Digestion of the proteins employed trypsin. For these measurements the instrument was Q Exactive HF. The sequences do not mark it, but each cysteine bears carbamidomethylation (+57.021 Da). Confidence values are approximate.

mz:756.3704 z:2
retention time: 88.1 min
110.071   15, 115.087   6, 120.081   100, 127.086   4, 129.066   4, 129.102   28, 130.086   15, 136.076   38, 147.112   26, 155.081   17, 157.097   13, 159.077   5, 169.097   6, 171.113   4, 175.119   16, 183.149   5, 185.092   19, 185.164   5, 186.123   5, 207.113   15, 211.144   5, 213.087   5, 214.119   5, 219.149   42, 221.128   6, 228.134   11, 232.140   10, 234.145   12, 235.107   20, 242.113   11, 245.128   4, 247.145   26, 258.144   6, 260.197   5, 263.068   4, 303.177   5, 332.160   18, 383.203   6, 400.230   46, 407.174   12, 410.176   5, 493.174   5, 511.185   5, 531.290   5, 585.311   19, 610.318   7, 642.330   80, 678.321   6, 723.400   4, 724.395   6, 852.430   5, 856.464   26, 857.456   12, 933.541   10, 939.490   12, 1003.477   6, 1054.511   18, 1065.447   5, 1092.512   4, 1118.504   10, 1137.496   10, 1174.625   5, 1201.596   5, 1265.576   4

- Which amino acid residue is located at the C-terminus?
  R = arginine.

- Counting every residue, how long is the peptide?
  14 amino acid residues.

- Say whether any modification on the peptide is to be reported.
  Yes, this peptide has oxidation on M5.

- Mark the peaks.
  y1 +R at 175.119; y2 +G at 232.140; y3 +A at 303.177; y4 +P at 400.230; y6 +GQ at 585.311; y7 +G at 642.330; y9 +TI at 856.464; b2 +VF at 247.145; y4-NH3 at 383.203; y12-CH4SO at 1201.596; a2 at 219.149; internal-AG at 129.066; internal-PA at 169.097; internal-IG at 171.113; internal-IGG at 228.134; internal-DM[+15.9949] at 263.068; internal-FDM[+15.9949]T at 511.185; imm(F) at 120.081

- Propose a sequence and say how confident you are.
  VFFDM[+15.9949]TIGGQPAGR
Estimated confidence: 99%